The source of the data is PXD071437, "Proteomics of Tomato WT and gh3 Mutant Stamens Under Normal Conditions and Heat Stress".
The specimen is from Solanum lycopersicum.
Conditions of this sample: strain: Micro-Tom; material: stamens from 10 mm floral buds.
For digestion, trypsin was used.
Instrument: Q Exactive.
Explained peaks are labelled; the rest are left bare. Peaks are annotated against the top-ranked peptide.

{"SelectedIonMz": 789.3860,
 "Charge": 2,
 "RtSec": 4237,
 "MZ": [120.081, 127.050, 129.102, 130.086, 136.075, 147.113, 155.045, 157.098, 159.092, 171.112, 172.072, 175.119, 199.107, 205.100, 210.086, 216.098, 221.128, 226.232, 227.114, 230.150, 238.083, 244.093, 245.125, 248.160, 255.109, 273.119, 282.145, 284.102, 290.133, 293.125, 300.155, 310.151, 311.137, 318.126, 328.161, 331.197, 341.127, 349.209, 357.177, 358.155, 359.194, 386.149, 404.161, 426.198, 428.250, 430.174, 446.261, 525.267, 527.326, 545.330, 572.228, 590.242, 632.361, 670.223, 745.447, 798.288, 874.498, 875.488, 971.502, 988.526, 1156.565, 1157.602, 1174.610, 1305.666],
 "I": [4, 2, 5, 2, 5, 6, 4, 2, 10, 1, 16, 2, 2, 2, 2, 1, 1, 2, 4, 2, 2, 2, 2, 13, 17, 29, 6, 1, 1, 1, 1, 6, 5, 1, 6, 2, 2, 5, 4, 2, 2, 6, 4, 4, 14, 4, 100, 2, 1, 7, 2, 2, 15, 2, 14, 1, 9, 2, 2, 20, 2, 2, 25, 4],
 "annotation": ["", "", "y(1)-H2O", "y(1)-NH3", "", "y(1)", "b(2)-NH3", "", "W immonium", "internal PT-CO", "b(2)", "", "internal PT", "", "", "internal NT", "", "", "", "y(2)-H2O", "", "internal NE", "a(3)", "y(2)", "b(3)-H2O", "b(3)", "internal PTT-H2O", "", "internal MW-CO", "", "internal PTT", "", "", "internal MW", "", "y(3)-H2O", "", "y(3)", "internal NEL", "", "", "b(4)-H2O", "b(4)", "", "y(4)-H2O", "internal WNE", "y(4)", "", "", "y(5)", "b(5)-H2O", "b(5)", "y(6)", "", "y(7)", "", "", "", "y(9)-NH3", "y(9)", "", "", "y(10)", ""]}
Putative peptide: GNTMWNELSVPTTK, high, 99%
Modifications: none
Formula: C68H108N18O23S
Intensity explained: 81%
Cleavages seen: 11 of 13
Protein's organism: Solanum lycopersicum
Order not fixed by the main ion series: G1-N2, N6-E7